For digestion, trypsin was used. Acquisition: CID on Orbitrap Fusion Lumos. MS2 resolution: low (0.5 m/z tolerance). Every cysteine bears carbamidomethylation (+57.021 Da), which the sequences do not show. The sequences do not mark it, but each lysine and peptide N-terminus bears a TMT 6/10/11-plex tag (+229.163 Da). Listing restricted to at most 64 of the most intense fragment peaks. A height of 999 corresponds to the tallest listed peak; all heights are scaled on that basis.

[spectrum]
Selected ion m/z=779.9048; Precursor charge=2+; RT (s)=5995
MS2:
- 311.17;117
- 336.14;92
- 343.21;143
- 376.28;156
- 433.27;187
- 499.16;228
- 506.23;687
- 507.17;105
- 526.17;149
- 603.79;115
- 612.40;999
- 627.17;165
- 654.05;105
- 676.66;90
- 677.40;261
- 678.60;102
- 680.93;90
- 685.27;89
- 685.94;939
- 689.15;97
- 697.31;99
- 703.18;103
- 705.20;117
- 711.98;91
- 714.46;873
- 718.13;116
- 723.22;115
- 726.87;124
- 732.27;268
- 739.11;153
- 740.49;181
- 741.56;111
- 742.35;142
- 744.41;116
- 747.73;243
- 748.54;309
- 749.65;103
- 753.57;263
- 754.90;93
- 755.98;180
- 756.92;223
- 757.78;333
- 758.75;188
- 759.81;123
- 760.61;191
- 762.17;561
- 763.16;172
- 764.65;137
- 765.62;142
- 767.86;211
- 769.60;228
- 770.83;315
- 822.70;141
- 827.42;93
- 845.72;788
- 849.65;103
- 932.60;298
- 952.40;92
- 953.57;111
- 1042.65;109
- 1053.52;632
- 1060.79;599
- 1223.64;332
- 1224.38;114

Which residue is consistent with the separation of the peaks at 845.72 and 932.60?
With a residue mass of 87.03, serine (S) matches the gap of 86.88.

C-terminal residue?
Residue: leucine or isoleucine (L/I).

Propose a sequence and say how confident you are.
LYPELSQYM(ox)GL
Probability correct: 0.99

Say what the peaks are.
336.14 → y3
499.16 → y4
627.17 → y5
714.46 → y6
827.42 → y7
1053.52 → y9
343.21 → b1
506.23 → b2
732.27 → b4
845.72 → b5
932.60 → b6
1060.79 → b7
1223.64 → b8
697.31 → y6-NH3
1042.65 → b7-H2O
770.83 → p-H2O(2+)
507.17 → b2 13C

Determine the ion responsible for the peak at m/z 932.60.
Identity of m/z 932.60: b6 - the first 6 residues (LYPELS), charge 1+.